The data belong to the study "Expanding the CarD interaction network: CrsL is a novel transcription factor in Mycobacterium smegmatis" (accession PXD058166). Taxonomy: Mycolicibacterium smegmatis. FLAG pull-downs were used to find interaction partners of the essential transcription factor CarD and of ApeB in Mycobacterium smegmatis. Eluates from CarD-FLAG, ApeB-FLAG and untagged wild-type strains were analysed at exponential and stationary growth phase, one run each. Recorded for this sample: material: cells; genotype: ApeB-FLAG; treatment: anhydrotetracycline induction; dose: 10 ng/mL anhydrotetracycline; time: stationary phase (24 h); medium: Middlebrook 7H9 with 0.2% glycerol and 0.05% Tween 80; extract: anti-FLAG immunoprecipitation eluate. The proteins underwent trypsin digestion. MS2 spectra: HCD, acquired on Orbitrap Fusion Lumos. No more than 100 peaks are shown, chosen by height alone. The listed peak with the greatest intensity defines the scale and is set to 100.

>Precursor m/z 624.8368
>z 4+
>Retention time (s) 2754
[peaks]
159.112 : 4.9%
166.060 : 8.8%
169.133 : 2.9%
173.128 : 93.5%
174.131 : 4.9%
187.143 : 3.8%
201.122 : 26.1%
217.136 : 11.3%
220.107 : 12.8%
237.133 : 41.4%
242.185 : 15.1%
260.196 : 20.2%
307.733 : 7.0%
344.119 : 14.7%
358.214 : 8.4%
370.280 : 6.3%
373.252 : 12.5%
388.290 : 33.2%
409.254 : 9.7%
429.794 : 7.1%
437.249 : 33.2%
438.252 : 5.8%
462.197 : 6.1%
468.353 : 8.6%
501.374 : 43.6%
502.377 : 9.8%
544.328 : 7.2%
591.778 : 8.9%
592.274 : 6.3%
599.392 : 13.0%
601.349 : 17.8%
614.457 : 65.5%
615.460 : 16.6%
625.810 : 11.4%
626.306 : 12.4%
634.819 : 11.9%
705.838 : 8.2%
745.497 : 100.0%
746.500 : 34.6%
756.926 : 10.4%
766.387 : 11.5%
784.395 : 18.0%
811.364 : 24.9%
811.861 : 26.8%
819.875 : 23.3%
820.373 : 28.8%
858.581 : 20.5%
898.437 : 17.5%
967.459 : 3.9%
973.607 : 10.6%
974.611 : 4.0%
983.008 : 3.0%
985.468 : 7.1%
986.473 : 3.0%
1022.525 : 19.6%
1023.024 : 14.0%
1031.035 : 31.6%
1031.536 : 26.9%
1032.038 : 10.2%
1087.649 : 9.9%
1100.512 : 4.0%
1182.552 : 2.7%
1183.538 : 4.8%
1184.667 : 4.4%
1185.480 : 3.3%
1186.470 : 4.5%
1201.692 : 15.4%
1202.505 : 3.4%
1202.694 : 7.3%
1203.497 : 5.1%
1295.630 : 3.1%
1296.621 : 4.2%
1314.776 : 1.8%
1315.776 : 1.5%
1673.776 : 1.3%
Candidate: SIVHPSYNSNT[Dehydrated]LNNDIMLIKLK
Certainty: leaning, 75%
Other possibilities: SIVHPSYNS[Dehydrated]NTLNNDIMLIKLK [doubtful, 15%]
Source protein: Serine protease 1 (PRSS1, P00760)
Residues: 93-114
Taxon: Bos taurus
Peak assignments for the first candidate: 173.128 (a2), 174.131 (a2 13C), 201.122 (b2), 237.133 (VH internal), 242.185 (y2-H2O), 260.196 (y2), 307.733 (y5++), 344.119 (NND internal), 358.214 (IML internal), 370.280 (y3-H2O), 373.252 (y6++), 388.290 (y3), 409.254 (a4), 429.794 (y7++), 437.249 (b4), 438.252 (b4 13C), 462.197 (PSYN internal), 468.353 (LIKL internal), 501.374 (y4), 502.377 (y4 13C), 544.328 (y9++), 591.778 (b11++), 601.349 (y10++), 614.457 (y5), 615.460 (y5 13C), 745.497 (y6), 746.500 (y6 13C), 766.387 (b7-H2O), 784.395 (b7), 811.364 (b15-NH3++), 811.861 (b15-NH3++ 13C), 819.875 (b15++), 820.373 (b15++ 13C), 858.581 (y7), 898.437 (b8), 967.459 (b9-H2O), 973.607 (y8), 974.611 (y8 13C), 985.468 (b9), 986.473 (b9 13C), 1087.649 (y9), 1182.552 (b11), 1184.667 (y10-NH3), 1201.692 (y10), 1202.694 (y10 13C), 1295.630 (b12), 1314.776 (y11), 1315.776 (y11 13C)